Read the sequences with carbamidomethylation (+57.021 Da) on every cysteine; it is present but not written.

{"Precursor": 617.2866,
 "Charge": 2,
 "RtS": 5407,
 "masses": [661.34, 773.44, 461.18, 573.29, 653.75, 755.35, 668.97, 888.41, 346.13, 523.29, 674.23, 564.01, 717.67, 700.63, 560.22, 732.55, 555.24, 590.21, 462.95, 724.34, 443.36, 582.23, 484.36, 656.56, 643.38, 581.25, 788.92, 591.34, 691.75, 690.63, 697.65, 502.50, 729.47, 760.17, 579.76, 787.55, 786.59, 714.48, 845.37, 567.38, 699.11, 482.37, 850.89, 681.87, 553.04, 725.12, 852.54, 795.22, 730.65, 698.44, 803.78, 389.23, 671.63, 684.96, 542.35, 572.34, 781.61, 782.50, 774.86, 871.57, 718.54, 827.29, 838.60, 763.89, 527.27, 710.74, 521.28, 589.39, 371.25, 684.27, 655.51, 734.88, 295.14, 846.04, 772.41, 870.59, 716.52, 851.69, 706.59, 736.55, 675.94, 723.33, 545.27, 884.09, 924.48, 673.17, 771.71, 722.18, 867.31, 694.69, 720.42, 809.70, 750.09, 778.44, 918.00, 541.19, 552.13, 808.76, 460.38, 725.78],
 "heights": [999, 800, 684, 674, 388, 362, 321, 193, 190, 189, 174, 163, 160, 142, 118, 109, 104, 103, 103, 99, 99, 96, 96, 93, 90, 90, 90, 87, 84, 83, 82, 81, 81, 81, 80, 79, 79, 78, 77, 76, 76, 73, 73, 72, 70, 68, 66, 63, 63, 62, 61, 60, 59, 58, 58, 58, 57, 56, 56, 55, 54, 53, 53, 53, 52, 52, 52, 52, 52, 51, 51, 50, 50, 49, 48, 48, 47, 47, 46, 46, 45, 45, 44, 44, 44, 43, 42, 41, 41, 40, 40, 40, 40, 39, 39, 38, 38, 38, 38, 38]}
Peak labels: y(3) = 346.13; y(4) = 461.18; y(5) = 560.22; y(6) = 661.34; y(8) = 845.37; b(3) = 389.23; b(5) = 573.29; b(6) = 674.23; b(7) = 773.44; b(8) = 888.41; b(5)-H2O = 555.24; b(7)-H2O = 755.35
Peptide call: ECVLATVDPTE
Confidence: 0.99
Modified residues: only the fixed ones
Formula: C51H84N12O21S
Calculated monoisotopic mass: 1232.5595 Da
Precursor mass error: -0.7 ppm
Explained intensity: 41%
Species: Schizosaccharomyces pombe
Neutral mass: 1232.559 Da

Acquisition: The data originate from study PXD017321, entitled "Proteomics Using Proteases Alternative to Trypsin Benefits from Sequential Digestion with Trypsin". Sample organism: Schizosaccharomyces pombe OY26. Sample details: strain: oy26; material: whole cell lysate; extract: in-gel digest with GluC. The digestion used Glu-C. Which instrument and fragmentation? LTQ Orbitrap Elite and CID. Expect fragment mass errors of up to 0.5 m/z.